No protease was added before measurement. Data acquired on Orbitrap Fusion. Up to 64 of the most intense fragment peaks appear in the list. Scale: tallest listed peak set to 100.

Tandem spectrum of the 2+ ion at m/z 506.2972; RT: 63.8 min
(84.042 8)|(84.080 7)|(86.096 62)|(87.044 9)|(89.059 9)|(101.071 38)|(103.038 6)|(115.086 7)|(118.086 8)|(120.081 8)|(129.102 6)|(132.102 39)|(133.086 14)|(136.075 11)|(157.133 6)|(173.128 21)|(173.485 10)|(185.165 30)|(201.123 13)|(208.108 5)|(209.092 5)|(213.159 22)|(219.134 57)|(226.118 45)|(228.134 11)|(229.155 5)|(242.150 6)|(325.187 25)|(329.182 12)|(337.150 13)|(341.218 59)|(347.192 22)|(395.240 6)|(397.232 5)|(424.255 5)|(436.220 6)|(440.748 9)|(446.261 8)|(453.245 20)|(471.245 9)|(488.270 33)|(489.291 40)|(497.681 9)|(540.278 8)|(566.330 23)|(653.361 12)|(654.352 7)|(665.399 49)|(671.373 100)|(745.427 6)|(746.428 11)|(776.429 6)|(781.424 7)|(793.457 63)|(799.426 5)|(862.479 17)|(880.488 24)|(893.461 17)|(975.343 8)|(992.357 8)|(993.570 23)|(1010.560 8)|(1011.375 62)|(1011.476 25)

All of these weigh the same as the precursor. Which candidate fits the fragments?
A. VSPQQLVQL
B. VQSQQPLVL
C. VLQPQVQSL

VLQPQVQSL, labeled C.

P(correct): 99%
Peak assignments: imm. L/I 86.096, imm. Q 101.071, y1 132.102, a2 185.165, y2-H2O 201.123, b2 213.159, y2 219.134, internal-QP 226.118, internal-QV 228.134, internal-LQ 242.150, internal-PQV 325.187, y3-H2O 329.182, b3 341.218, y3 347.192, y4 446.261, internal-QPQV 453.245, internal-PQVQS 540.278, b5 566.330, y6-H2O 653.361, b6 665.399, y6 671.373, b7-NH3 776.429, y7-H2O 781.424, b7 793.457, y7 799.426, b8-H2O 862.479, b8 880.488